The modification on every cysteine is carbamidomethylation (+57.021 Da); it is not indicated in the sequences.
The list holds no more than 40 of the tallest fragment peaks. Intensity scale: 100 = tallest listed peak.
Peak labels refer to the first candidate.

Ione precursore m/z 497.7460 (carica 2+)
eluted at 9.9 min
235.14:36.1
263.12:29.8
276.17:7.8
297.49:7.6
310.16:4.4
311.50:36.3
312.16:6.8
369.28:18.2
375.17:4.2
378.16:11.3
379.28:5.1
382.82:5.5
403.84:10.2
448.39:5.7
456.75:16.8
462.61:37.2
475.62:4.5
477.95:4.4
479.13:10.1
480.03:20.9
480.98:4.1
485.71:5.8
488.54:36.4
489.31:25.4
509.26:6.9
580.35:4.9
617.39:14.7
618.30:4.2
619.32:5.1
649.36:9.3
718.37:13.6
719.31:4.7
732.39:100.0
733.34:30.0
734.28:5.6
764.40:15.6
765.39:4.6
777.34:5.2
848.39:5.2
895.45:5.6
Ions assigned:
235.14  a2
263.12  b2
375.17  y3
378.16  b3
448.39  y8++
488.54  prec-H2O++
617.39  y6
618.30  y6 13C
732.39  y7
733.34  y7 13C
848.39  b8
895.45  y8
First choice: VYDGANEVK (confident, 98%)
Modified residues: none
Formula: C43H67N11O16
Calculated monoisotopic mass: 993.4767 Da
Precursor error: +0.7 ppm
Share of listed intensity explained: 48%
Bond coverage: 5 of 8
Protein's organism: Hathewaya histolytica
Observed mass: 993.477 Da
Order not shown by the fragments: G4-N6, E7-V8

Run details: Recorded for this sample: organism: Homo sapiens; material: aortic valve tissue extracellular vesicles. The peptides result from digestion with trypsin. The measurements used Orbitrap Fusion Lumos as the mass spectrometer and CID for fragmentation. Expect fragment mass errors of up to 0.5 m/z.